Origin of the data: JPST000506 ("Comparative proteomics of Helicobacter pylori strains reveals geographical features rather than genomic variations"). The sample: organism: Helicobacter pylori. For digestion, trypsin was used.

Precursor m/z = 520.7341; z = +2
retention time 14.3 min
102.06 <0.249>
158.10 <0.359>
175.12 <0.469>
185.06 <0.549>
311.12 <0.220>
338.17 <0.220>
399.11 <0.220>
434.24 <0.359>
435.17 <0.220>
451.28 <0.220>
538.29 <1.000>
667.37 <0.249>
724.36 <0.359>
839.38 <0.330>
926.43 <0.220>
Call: NSDGESLYR, probability 99%
Mods: none; Mass error: -3.3 ppm; Matched intensity: 52%; Cleavages seen: 5 of 8; Protein: 2,3,4,5-tetrahydropyridine-2,6-dicarboxylate N-succinyltransferase (dapD, O25343); Position in protein: 126-134; Protein's organism: Helicobacter pylori; Order not fixed by the main ion series: G4-E5, S6-Y8
Fragment matches:
102.06 <0.249> (?)
158.10 <0.359> (?)
175.12 <0.469> (y1)
185.06 <0.549> (?)
311.12 <0.220> (?)
338.17 <0.220> (?)
399.11 <0.220> (?)
434.24 <0.359> (y3-NH3)
435.17 <0.220> (?)
451.28 <0.220> (?)
538.29 <1.000> (y4)
667.37 <0.249> (?)
724.36 <0.359> (y6)
839.38 <0.330> (y7)
926.43 <0.220> (y8)